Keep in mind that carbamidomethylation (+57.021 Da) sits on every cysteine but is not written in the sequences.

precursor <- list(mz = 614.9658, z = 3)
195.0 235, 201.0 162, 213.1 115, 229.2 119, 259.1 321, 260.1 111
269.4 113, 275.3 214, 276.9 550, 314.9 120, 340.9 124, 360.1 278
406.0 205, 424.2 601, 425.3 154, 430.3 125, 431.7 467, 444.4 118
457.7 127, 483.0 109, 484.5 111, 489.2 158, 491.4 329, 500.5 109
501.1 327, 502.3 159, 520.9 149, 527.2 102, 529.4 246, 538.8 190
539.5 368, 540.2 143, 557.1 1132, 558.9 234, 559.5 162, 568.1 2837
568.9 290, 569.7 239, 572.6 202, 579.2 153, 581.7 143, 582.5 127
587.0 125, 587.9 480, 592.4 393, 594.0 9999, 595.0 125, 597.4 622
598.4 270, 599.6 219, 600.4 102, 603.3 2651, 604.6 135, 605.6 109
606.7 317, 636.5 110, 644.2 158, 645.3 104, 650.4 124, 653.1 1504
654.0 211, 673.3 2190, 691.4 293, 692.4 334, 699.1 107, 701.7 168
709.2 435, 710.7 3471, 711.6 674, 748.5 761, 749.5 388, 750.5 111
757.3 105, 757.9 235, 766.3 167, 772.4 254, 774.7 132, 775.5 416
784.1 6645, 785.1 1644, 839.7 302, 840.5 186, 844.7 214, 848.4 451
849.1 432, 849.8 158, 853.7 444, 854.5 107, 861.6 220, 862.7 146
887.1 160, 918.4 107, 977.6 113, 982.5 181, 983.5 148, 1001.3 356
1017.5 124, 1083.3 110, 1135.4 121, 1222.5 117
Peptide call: M(+15.99)EFDAVGTDLGSISEKK
Confidence: very strong
Runners-up: none found
Mods: oxidation on M1
Calculated mass: 1841.8717 Da
Precursor mass error: +2.1 ppm
Cleavages seen: 9 of 16
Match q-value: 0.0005
Observed mass: 1841.876 Da
Residues the ladder does not order: A5-V6, G7-D9, G11-I13, S14-E15
Fragment matches: 275.3 is y2, 491.4 is y4, 748.5 is y7, 861.6 is y8, 568.1 is y11^2, 653.1 is y13^2, 710.7 is y14^2, 784.1 is y15^2, 848.4 is y16^2, 276.9 is b2, 424.2 is b3, 709.2 is b6, 673.3 is y6-H2O, 259.1 is b2-H2O, 425.3 is b3 M+1, 749.5 is y7 M+1, 862.7 is y8 M+1

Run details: The study covers Acetobacterium wieringae and Anaerotignum neopropionicum DSM 3847. The enzyme used for digestion was trypsin. MS2 spectra: CID, acquired on LTQ Orbitrap. Expect fragment mass errors of up to 0.5 m/z.